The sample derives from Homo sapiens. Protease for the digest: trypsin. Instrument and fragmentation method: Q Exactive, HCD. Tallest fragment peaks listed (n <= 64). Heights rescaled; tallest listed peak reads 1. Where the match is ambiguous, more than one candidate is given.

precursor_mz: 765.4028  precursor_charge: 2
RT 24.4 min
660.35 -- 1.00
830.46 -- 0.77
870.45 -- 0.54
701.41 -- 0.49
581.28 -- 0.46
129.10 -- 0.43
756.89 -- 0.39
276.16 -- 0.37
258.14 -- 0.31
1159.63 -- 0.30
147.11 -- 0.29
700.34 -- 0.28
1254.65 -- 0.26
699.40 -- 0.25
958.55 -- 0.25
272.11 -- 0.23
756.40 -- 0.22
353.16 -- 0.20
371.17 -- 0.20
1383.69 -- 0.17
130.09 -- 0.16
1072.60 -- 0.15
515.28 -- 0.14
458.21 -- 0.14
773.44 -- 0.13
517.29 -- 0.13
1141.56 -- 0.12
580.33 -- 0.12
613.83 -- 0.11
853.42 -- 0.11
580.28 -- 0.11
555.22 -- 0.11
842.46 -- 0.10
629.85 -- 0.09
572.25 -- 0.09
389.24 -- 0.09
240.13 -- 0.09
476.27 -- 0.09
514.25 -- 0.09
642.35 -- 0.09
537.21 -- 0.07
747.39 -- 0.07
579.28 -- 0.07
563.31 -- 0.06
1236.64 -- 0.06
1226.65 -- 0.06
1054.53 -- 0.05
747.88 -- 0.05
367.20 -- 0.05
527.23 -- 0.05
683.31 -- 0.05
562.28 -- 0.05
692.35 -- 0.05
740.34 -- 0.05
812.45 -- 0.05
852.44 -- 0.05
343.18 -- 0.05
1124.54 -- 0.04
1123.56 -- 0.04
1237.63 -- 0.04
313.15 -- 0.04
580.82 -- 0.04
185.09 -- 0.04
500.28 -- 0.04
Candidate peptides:
1. C[+39.9949]KVSNKGLPSSIEK (likely, 75%)
2. something unlisted (long shot, 25%)
What each peak is: y6 at 660.35; y8 at 830.46; b8 at 870.45; y1-H2O at 129.10; parent-NH3^2 at 756.89; y2 at 276.16; y2-H2O at 258.14; y11 at 1159.63; y1 at 147.11; b6 at 700.34; b12 at 1254.65; y9 at 958.55; b2 at 272.11; parent-H2O^2 at 756.40; b3-H2O at 353.16; b3 at 371.17; b13 at 1383.69; y1-NH3 at 130.09; y10 at 1072.60; b4 at 458.21; y7 at 773.44; b11 at 1141.56; b8-NH3 at 853.42; b5-NH3 at 555.22; a8 at 842.46; y12^2 at 629.85; b5 at 572.25; y3 at 389.24; y4 at 476.27; internal PSSIE at 514.25; y6-H2O at 642.35; b12-H2O at 1236.64; a12 at 1226.65; b10 at 1054.53; b6-NH3 at 683.31; b11-H2O^2 at 562.28; b13^2 at 692.35; b7-NH3 at 740.34; y8-H2O at 812.45; b8-H2O at 852.44; a3 at 343.18; b11-NH3 at 1124.54; b11-H2O at 1123.56; b12-NH3 at 1237.63; internal PS at 185.09